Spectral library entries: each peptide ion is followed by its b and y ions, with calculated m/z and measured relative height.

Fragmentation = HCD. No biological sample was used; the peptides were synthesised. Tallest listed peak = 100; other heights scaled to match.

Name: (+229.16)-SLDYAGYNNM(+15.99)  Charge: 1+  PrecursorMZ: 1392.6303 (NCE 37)
317.202, 18 "b1"; 430.286, 10 "b2"; 545.313, 100 "b3"; 708.377, 31 "b4"; 779.414, 22 "b5"; 836.435, 23 "b6"; 999.498, 8 "b7"; 1113.541, 7 "b8";
1227.584, 1 "b9"

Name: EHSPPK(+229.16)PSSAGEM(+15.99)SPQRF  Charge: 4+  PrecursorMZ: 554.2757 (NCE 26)
166.086, 3 "y1"; 267.109, 24 "b2"; 274.153, 27 "y4²⁺"; 317.669, 13 "y5²⁺"; 322.187, 4 "y2"; 354.141, 16 "b3"; 391.187, 17 "y6²⁺"; 435.565, 6 "b11³⁺";
450.246, 7 "y3"; 453.256, 44 "b6²⁺"; 478.579, 15 "b12³⁺"; 527.591, 27 "b13³⁺"; 547.299, 100 "y4"; 556.601, 19 "b14³⁺"; 588.814, 5 "b9²⁺"; 620.987, 8 "y15³⁺";
624.333, 27 "b10²⁺"; 634.331, 60 "y5"; 652.843, 25 "b11²⁺"; 655.296, 11 "y12²⁺"; 717.365, 58 "b12²⁺"; 781.366, 17 "y6"; 790.882, 13 "b13²⁺"; 834.398, 10 "b14²⁺"

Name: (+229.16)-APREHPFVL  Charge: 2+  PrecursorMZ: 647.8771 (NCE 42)
132.102, 5 "y1"; 231.170, 15 "y2"; 301.207, 61 "b1"; 342.206, 21 "b4²⁺"; 398.260, 2 "b2"; 410.735, 57 "b5²⁺"; 459.261, 69 "b6²⁺"; 475.292, 8 "y4";
532.796, 100 "b7²⁺"; 554.361, 13 "b3"; 582.330, 11 "b8²⁺"; 612.350, 3 "y5"; 683.404, 17 "b4"; 820.463, 32 "b5"; 994.547, 16 "y8"

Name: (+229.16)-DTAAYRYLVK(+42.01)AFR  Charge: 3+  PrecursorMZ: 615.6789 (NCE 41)
175.119, 70 "y1"; 322.187, 15 "y2"; 345.197, 32 "b1"; 393.224, 23 "y3"; 446.245, 18 "b2"; 454.245, 18 "b6²⁺"; 517.282, 52 "b3"; 563.330, 38 "y4";
588.319, 100 "b4"; 592.319, 25 "b8²⁺"; 641.853, 37 "b9²⁺"; 662.398, 39 "y5"; 726.906, 60 "b10²⁺"; 750.920, 43 "y12²⁺"; 762.425, 32 "b11²⁺"; 775.482, 39 "y6";
938.546, 61 "y7"

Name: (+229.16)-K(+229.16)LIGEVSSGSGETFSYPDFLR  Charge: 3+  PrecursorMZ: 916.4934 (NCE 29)
175.119, 26 "y1"; 294.218, 9 "b1²⁺"; 350.760, 26 "b2²⁺"; 407.302, 30 "b3²⁺"; 435.271, 48 "y3"; 435.812, 9 "b4²⁺"; 500.334, 100 "b5²⁺"; 549.868, 48 "b6²⁺";
593.384, 57 "b7²⁺"; 636.900, 30 "b8²⁺"; 647.351, 70 "y5"; 665.411, 30 "b9²⁺"; 700.512, 9 "b2"; 708.927, 35 "b10²⁺"; 737.438, 35 "b11²⁺"; 801.959, 74 "b12²⁺";
810.414, 22 "y6"; 852.483, 35 "b13²⁺"; 897.446, 61 "y7"; 926.017, 13 "b14²⁺"; 969.533, 26 "b15²⁺"; 999.660, 22 "b5"; 1044.515, 43 "y8"; 1051.065, 9 "b16²⁺";
1098.729, 22 "b6"; 1145.563, 48 "y9"; 1157.104, 13 "b18²⁺"; 1185.761, 13 "b7"; 1287.181, 17 "b20²⁺"; 1331.627, 35 "y11"; 1418.659, 17 "y12"; 1475.680, 26 "y13";
1562.712, 26 "y14"; 1602.910, 9 "b12"; 1649.744, 26 "y15"

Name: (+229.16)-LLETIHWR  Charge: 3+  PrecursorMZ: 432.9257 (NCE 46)
175.119, 55 "y1"; 249.632, 13 "y3²⁺"; 343.254, 100 "b1"; 361.198, 46 "y2"; 456.338, 56 "b2"; 498.257, 24 "y3"; 585.381, 40 "b3"; 611.341, 4 "y4";
686.429, 4 "b4"; 712.389, 3 "y5"

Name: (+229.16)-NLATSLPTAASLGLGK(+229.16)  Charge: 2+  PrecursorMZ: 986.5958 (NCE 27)
344.213, 16 "b1"; 376.276, 12 "y1"; 433.297, 28 "y2"; 457.297, 28 "b2"; 528.334, 39 "b3"; 546.381, 7 "y3"; 572.350, 2 "y10²⁺"; 603.403, 27 "y4";
629.382, 27 "b4"; 716.414, 28 "b5"; 803.519, 18 "y6"; 829.498, 100 "b6"; 874.556, 13 "y7"; 926.551, 2 "b7"; 945.593, 6 "y8"; 1027.599, 4 "b8";
1046.641, 3 "y9"; 1098.636, 6 "b9"; 1143.693, 84 "y10"; 1169.673, 7 "b10"; 1256.778, 10 "y11"; 1343.810, 10 "y12"; 1369.789, 4 "b12"; 1426.810, 3 "b13";
1444.857, 10 "y13"; 1515.894, 7 "y14"; 1539.894, 2 "b14"; 1596.916, 2 "b15"; 1628.978, 2 "y15"

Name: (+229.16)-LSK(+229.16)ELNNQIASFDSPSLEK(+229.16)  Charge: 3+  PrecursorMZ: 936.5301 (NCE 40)
343.254, 19 "b1"; 376.276, 58 "y1"; 394.276, 6 "b3²⁺"; 401.747, 4 "y5²⁺"; 430.286, 6 "b2"; 458.797, 27 "b4²⁺"; 505.318, 37 "y2"; 515.339, 13 "b5²⁺";
572.361, 32 "b6²⁺"; 618.402, 23 "y3"; 629.382, 71 "b7²⁺"; 693.411, 100 "b8²⁺"; 705.434, 22 "y4"; 749.953, 22 "b9²⁺"; 785.472, 13 "b10²⁺"; 787.544, 6 "b3";
802.487, 60 "y5"; 828.988, 4 "b11²⁺"; 889.519, 42 "y6"; 916.587, 14 "b4"; 960.036, 3 "b13²⁺"; 1004.546, 17 "y7"; 1029.671, 7 "b5"; 1143.714, 12 "b6";
1151.615, 12 "y8"; 1238.647, 15 "y9"; 1257.757, 13 "b7"; 1309.684, 17 "y10"; 1385.815, 8 "b8"; 1422.768, 3 "y11"; 1498.899, 2 "b9"

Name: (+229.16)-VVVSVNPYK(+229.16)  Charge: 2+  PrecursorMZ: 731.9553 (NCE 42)
329.239, 100 "b1"; 376.276, 48 "y1"; 428.307, 71 "b2"; 527.375, 34 "b3"; 539.339, 9 "y2"; 614.407, 36 "b4"; 636.392, 53 "y3"; 713.476, 9 "b5";
750.435, 16 "y4"; 827.519, 12 "b6"; 849.503, 3 "y5"; 936.535, 7 "y6"; 1035.604, 3 "y7"; 1134.672, 2 "y8"